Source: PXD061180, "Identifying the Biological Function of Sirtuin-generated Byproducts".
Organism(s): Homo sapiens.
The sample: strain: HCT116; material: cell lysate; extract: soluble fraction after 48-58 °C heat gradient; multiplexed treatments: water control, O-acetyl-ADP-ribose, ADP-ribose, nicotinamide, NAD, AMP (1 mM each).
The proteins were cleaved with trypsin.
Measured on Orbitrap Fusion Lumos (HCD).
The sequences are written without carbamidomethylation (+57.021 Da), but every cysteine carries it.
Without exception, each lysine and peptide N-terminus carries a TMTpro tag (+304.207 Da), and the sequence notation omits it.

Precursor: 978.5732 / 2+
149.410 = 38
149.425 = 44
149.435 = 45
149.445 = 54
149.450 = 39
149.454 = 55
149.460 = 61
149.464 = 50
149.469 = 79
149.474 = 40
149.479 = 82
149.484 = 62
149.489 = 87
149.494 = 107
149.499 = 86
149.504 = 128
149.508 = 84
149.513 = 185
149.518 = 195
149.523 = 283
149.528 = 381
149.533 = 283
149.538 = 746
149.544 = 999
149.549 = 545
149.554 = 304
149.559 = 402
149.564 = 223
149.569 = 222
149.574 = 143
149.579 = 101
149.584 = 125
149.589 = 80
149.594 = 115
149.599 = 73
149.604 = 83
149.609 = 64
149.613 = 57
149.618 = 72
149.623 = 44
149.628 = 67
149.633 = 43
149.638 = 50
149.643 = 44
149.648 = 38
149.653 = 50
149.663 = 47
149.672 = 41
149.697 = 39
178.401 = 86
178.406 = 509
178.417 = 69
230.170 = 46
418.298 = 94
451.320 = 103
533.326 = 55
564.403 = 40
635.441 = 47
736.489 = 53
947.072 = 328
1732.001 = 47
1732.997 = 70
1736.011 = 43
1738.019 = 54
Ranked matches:
- IDM(+15.99)LQAEVTALK | 90%
Mods: oxidation on M3; Formula: C74[13C]14H152N16[15N]4O26S; Calculated monoisotopic mass: 1955.1258 Da; Precursor error: +3.1 ppm; Intensity explained: 4%; Protein: Guanine nucleotide exchange factor for Rab-3A (RAB3IL1, Q8TBN0); Residues: 147-158; Protein's organism: Homo sapiens; Observed mass: 1955.132 Da; Order taken from the database: M3-V8
Peak assignments:
451.320,y1
564.403,y2
635.441,y3
736.489,y4
418.298,b1
533.326,b2